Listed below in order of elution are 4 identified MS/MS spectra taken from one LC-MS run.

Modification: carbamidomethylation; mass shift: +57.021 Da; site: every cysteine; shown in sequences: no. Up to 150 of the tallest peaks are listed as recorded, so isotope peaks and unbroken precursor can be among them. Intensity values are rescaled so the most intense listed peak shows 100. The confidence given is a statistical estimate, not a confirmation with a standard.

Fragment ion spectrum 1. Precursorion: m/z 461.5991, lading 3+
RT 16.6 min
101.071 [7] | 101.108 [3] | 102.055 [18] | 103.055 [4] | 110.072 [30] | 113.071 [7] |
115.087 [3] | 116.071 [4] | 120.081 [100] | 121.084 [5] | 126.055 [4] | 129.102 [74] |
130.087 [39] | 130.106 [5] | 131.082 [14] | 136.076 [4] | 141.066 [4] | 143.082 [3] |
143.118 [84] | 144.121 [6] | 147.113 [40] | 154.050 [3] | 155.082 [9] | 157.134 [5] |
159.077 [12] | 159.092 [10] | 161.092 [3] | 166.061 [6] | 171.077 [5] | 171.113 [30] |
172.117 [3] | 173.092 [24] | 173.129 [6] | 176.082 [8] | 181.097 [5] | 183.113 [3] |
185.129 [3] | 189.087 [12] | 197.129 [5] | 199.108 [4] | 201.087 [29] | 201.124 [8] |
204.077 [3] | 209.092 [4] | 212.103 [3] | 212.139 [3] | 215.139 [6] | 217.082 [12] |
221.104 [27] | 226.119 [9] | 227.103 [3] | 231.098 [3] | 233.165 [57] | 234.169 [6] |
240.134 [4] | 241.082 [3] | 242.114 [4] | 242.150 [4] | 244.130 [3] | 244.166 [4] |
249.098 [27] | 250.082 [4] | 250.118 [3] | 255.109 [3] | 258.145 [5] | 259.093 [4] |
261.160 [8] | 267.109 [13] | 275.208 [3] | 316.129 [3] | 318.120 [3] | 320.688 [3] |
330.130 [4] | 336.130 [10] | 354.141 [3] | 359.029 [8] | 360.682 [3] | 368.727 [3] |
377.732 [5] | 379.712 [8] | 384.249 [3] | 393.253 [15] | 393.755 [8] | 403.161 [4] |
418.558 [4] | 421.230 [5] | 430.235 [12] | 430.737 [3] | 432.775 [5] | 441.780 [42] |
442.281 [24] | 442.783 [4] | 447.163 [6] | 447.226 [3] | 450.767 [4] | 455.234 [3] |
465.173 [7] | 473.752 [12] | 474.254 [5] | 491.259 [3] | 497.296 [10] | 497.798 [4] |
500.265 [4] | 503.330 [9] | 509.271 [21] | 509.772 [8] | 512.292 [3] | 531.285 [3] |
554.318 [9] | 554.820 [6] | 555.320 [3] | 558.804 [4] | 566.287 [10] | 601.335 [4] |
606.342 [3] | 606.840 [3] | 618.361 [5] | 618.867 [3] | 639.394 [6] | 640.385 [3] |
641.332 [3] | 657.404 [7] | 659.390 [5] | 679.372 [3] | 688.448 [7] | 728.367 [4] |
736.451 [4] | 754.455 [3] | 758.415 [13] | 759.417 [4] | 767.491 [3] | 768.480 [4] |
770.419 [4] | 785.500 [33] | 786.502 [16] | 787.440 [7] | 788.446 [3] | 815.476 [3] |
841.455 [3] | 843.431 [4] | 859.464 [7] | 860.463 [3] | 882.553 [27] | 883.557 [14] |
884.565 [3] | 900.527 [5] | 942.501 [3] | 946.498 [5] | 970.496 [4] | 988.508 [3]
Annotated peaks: 147.11 is y1 +K | 275.21 is y2 +K | 688.45 is y6 | 785.50 is y7 +P | 393.25 is y7²⁺ | 882.55 is y8 +P | 441.78 is y8²⁺ | 606.34 is y11²⁺ +AEE | 171.11 is b2 +AV | 242.15 is b3 +A | 129.10 is y1-H2O | 130.09 is y1-NH3 | 767.49 is y7-H2O | 768.48 is y7-NH3 | 384.25 is y7-H2O²⁺ | 432.78 is y8-H2O²⁺ | 497.30 is y9-H2O²⁺ | 143.12 is a2 | 330.13 is internal-AEE | 639.39 is internal-PGLRSK | 101.11 is K immonium | 102.06 is E immonium | 130.11 is y1-H2O M+1 | 144.12 is a2 M+1 | 172.12 is b2 M+1 | 393.76 is y7²⁺ M+1 | 442.28 is y8²⁺ M+1 | 442.78 is y8²⁺ M+2 | 497.80 is y9-H2O²⁺ M+1 | 606.84 is y11²⁺ M+1 | 786.50 is y7 M+1 | 883.56 is y8 M+1 | 884.57 is y8 M+2
Top hit: AVAEEPPGLRSKK picked at isotope +1
Conf.: 99%
Measured neutral mass: 1381.775 Da (M+1 peak)
Residues whose order the peaks leave open: A1-V2, G8-S11

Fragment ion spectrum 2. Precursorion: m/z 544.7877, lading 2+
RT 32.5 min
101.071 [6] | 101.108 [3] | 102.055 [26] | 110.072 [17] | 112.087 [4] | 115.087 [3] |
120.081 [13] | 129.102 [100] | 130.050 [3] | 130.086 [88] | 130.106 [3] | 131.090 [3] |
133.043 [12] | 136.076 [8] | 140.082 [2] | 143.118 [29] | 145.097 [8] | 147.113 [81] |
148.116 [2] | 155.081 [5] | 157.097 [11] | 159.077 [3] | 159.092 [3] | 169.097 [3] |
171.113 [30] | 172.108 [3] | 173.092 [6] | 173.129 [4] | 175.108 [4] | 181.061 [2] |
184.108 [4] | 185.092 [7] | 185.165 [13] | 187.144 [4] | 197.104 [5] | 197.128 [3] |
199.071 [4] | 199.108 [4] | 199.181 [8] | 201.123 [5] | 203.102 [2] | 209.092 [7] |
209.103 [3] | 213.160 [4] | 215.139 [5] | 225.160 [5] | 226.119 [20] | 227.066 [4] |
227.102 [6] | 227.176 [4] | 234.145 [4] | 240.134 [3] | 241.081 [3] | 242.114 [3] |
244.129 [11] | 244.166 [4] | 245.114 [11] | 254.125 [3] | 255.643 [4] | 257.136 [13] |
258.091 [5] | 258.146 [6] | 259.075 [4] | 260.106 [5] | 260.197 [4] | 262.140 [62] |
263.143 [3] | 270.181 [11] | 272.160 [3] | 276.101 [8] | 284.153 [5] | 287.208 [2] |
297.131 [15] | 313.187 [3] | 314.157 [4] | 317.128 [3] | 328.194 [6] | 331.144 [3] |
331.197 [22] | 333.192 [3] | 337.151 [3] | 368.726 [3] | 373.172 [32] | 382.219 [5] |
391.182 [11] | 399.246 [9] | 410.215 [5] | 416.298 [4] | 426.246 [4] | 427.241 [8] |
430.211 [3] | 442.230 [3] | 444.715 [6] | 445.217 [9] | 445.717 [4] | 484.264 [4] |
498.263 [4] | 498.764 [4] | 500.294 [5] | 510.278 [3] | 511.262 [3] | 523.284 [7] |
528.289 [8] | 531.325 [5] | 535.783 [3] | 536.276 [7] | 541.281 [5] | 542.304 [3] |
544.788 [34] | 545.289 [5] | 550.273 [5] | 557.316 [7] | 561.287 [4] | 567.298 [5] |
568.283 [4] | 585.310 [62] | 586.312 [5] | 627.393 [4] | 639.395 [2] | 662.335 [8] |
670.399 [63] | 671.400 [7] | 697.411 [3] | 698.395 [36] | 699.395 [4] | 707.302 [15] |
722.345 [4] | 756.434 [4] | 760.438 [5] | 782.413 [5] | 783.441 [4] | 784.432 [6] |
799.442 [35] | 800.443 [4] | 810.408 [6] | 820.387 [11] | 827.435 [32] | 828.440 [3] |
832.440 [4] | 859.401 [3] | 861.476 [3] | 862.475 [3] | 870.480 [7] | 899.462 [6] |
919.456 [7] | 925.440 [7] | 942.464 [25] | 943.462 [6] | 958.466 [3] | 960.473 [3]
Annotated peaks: 147.11 is y1 +K | 262.14 is y2 +D | 391.18 is y3 +E | 561.29 is y5 +GI | 662.34 is y6 +T | 832.44 is y8 +GI | 257.14 is b2 +(+43.01)-GR | 314.16 is b3 +G | 427.24 is b4 +I | 528.29 is b5 +T | 585.31 is b6 +G | 698.40 is b7 +I | 827.44 is b8 +E | 942.46 is b9 +D | 129.10 is y1-H2O | 130.09 is y1-NH3 | 244.13 is y2-H2O | 245.11 is y2-NH3 | 373.17 is y3-H2O | 297.13 is b3-NH3 | 410.22 is b4-NH3 | 510.28 is b5-H2O | 511.26 is b5-NH3 | 255.64 is b5-H2O²⁺ | 567.30 is b6-H2O | 568.28 is b6-NH3 | 284.15 is b6-H2O²⁺ | 810.41 is b8-NH3 | 925.44 is b9-NH3 | 399.25 is a4 | 500.29 is a5 | 557.32 is a6 | 670.40 is a7 | 799.44 is a8 | 535.78 is p-H2O²⁺ | 536.28 is p-NH3²⁺ | 544.79 is p²⁺ | 143.12 is internal-GI-CO | 159.08 is internal-TG | 171.11 is internal-GI | 187.14 is internal-IT-CO | 197.13 is internal-IT-H2O | 215.14 is internal-IT | 272.16 is internal-GIT | 101.11 is K immonium | 102.06 is E immonium | 112.09 is R-NH3 immonium | 130.11 is y1-H2O M+1 | 131.09 is y1-NH3 M+1 | 148.12 is y1 M+1 | 263.14 is y2 M+1 | 545.29 is p²⁺ M+1 | 586.31 is b6 M+1 | 671.40 is a7 M+1 | 699.40 is b7 M+1 | 800.44 is a8 M+1 | 828.44 is b8 M+1 | 943.46 is b9 M+1
Top hit: (+43.01)-GRGITGIEDK
Conf.: 90%
Mass error: -1.2 ppm
Measured neutral mass: 1087.561 Da
Residues whose order the peaks leave open: G1-R2

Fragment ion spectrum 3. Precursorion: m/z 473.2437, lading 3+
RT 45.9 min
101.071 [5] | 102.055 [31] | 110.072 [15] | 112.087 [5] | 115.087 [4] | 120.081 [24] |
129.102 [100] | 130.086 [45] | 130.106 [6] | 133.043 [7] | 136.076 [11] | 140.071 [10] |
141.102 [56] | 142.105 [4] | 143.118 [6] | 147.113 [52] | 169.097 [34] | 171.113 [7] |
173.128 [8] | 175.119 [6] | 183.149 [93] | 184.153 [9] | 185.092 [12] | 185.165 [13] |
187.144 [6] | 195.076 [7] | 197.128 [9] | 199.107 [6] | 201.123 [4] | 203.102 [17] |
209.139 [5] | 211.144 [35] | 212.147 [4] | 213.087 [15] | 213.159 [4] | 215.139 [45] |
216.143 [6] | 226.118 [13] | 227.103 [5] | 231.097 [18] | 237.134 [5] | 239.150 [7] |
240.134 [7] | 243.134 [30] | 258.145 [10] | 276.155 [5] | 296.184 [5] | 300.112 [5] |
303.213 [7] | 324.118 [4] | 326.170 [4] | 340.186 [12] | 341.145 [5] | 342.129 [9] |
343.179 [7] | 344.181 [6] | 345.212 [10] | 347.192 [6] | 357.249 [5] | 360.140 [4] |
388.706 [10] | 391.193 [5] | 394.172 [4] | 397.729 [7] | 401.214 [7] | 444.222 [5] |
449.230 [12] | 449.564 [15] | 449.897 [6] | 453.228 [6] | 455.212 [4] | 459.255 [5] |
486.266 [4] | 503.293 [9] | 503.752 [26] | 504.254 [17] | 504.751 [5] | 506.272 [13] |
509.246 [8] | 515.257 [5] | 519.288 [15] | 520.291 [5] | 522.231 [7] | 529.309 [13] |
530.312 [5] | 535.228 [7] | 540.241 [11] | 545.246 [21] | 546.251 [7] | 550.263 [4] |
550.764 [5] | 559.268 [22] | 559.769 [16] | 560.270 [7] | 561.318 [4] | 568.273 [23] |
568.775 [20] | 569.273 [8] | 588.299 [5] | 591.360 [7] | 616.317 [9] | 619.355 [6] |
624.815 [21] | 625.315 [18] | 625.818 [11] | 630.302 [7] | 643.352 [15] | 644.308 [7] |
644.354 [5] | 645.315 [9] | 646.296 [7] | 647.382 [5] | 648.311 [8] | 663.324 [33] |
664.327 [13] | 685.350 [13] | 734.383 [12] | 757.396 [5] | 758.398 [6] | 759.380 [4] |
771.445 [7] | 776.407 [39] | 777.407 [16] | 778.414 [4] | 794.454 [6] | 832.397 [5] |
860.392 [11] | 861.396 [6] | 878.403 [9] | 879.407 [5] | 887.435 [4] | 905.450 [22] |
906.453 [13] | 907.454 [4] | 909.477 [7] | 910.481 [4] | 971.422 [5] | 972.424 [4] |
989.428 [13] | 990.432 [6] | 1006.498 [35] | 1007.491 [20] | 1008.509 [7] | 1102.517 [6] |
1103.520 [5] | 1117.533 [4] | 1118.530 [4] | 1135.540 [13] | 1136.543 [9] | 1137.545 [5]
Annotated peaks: 147.11 is y1 +K | 276.16 is y2 +E | 347.19 is y3 +A | 503.29 is y4 +R | 663.32 is y5 +C | 776.41 is y6 +L | 388.71 is y6²⁺ | 905.45 is y7 +E | 453.23 is y7²⁺ | 1006.50 is y8 +T | 503.75 is y8²⁺ | 1135.54 is y9 +E | 568.27 is y9²⁺ | 624.82 is y10²⁺ +L | 449.23 is y11³⁺ +P | 169.10 is b2 +AP | 129.10 is y1-H2O | 130.09 is y1-NH3 | 258.15 is y2-H2O | 486.27 is y4-NH3 | 645.32 is y5-H2O | 646.30 is y5-NH3 | 758.40 is y6-H2O | 759.38 is y6-NH3 | 887.44 is y7-H2O | 444.22 is y7-H2O²⁺ | 1117.53 is y9-H2O | 559.27 is y9-H2O²⁺ | 141.10 is a2 | 326.17 is internal-LET-H2O | 340.19 is internal-PLE | 342.13 is internal-ETE-H2O | 344.18 is internal-LET | 360.14 is internal-ETE | 102.06 is E immonium | 112.09 is R-NH3 immonium | 133.04 is C(cam) immonium | 130.11 is y1-H2O M+1 | 142.11 is a2 M+1 | 449.56 is y11³⁺ M+1 | 449.90 is y11³⁺ M+2 | 504.25 is y8²⁺ M+1 | 504.75 is y8²⁺ M+2 | 559.77 is y9-H2O²⁺ M+1 | 560.27 is y9-H2O²⁺ M+2 | 568.78 is y9²⁺ M+1 | 569.27 is y9²⁺ M+2 | 625.32 is y10²⁺ M+1 | 625.82 is y10²⁺ M+2 | 664.33 is y5 M+1 | 777.41 is y6 M+1 | 778.41 is y6 M+2 | 906.45 is y7 M+1 | 907.45 is y7 M+2 | 1118.53 is y9-H2O M+1 | 1136.54 is y9 M+1 | 1137.55 is y9 M+2
Top hit: APLETELCRAEK picked at isotope +1
Conf.: 99%
Measured neutral mass: 1416.709 Da (M+1 peak)
Residues whose order the peaks leave open: none

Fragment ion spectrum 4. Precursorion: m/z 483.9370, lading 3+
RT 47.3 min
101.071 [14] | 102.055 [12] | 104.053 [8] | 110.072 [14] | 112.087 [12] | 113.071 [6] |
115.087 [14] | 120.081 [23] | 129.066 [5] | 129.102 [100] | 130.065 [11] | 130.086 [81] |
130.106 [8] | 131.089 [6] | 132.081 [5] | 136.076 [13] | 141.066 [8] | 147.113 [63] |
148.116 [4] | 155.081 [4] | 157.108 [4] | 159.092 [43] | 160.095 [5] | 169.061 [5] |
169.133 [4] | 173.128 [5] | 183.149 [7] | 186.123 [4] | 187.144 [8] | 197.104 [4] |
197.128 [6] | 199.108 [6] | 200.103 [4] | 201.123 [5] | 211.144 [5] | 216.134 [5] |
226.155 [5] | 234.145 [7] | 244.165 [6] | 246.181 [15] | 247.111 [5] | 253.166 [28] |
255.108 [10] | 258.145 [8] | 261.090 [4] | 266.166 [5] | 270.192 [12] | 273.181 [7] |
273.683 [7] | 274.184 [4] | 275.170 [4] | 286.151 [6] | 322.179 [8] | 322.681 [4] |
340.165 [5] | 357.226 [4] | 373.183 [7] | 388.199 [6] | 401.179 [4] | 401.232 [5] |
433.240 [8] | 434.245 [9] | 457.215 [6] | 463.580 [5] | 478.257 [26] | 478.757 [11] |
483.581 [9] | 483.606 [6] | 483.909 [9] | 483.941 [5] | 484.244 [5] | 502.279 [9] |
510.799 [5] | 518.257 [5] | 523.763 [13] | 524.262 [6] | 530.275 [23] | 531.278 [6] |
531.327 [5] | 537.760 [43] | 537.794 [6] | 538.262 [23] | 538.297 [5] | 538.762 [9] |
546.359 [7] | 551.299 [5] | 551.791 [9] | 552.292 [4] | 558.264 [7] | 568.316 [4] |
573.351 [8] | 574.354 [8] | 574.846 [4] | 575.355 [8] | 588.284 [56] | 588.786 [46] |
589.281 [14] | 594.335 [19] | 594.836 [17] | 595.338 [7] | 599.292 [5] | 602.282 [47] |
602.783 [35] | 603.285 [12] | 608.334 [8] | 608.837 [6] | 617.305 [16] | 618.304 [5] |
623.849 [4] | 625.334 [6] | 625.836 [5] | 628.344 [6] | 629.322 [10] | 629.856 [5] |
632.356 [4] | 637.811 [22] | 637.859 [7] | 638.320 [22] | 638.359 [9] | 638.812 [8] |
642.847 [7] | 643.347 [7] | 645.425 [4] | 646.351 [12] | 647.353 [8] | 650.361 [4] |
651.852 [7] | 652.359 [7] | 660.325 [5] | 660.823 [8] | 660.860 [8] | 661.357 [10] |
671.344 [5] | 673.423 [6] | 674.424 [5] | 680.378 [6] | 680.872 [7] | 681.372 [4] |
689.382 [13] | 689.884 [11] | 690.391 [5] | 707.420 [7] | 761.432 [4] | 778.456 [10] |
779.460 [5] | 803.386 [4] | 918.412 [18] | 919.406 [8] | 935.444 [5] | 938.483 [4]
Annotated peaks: 147.11 is y1 +K | 234.15 is y2 +S | 707.42 is y6 | 778.46 is y7 +A | 574.85 is y10²⁺ +RTL | 632.36 is y11²⁺ +D | 689.38 is y12²⁺ +N | 457.22 is b4 | 558.26 is b5 +T | 671.34 is b6 +L | 478.26 is b9²⁺ +AGR | 551.79 is b10²⁺ +F | 608.33 is b11²⁺ +L | 651.85 is b12²⁺ +S | 129.10 is y1-H2O | 130.09 is y1-NH3 | 216.13 is y2-H2O | 761.43 is y7-NH3 | 623.85 is y11-NH3²⁺ | 680.38 is y12-H2O²⁺ | 680.87 is y12-NH3²⁺ | 169.06 is b2-NH3 | 938.48 is b9-NH3 | 642.85 is b12-H2O²⁺ | 643.35 is a6 | 483.61 is p³⁺ | 373.18 is internal-DRT | 112.09 is R-NH3 immonium | 120.08 is F immonium | 130.11 is y1-H2O M+1 | 131.09 is y1-NH3 M+1 | 148.12 is y1 M+1 | 478.76 is b9²⁺ M+1 | 483.94 is p³⁺ M+1 | 552.29 is b10²⁺ M+1 | 608.84 is b11²⁺ M+1 | 652.36 is b12²⁺ M+1 | 681.37 is y12-NH3²⁺ M+1 | 689.88 is y12²⁺ M+1 | 690.39 is y12²⁺ M+2 | 779.46 is y7 M+1
Top hit: ANDRTLAGRFLSK picked at isotope +1
Conf.: 99%
Measured neutral mass: 1448.789 Da (M+1 peak)
Residues whose order the peaks leave open: G8-R9

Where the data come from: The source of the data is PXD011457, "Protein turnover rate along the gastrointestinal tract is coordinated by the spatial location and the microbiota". Species: Mus musculus. Experimental condition: fraction: SAX fraction pH 11. The proteins underwent trypsin digestion. Fragmentation: HCD.